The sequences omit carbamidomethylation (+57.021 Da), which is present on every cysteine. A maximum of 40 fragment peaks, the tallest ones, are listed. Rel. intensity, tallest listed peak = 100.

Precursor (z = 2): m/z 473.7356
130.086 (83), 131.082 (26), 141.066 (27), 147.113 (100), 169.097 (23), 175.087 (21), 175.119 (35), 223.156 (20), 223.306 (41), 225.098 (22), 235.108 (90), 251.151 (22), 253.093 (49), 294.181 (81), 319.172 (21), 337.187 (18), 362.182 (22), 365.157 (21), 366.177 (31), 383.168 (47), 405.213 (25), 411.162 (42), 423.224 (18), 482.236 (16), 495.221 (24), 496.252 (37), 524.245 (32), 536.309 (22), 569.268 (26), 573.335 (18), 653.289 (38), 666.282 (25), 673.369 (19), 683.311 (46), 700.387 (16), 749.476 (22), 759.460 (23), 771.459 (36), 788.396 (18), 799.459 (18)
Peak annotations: [(130.086, "y1-NH3"), (131.082, "a2"), (141.066, "b2-H2O"), (147.113, "y1"), (223.156, "HI-CO internal"), (225.098, "DH-CO internal"), (251.151, "HI internal"), (253.093, "DH internal"), (294.181, "y2"), (337.187, "y5++"), (366.177, "DHI internal"), (383.168, "a4"), (405.213, "y3-H2O"), (411.162, "b4"), (423.224, "y3"), (495.221, "DHIE internal"), (496.252, "a5"), (524.245, "b5"), (536.309, "y4"), (653.289, "b6"), (673.369, "y5"), (788.396, "y6")]
Candidate sequences:
1. GTDHIEFK (prob. 0.99)
Mods: none
Elemental formula: C42H63N11O14
Theoretical neutral mass: 945.4556 Da
Intensity explained: 61%
Bond coverage: 6 of 7
Protein match: CBM20 domain-containing protein (KK1_008264, A0A151U892)
Residues: 54-61
Neutral mass: 945.457 Da
Likely also present: DFNSYGSR, 2+, precursor 473.21. Ions: y1 175.119, y3 319.172, y4 482.236, y5 569.268, y6 683.311

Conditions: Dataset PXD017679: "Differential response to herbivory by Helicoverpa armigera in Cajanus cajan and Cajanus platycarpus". Taxon: Cajanus cajan. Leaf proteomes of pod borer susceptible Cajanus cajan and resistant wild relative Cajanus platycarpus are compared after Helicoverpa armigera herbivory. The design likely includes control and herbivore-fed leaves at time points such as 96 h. Sample details: material: leaf. Proteins were proteolysed with trypsin. The spectra were recorded on Q Exactive HF.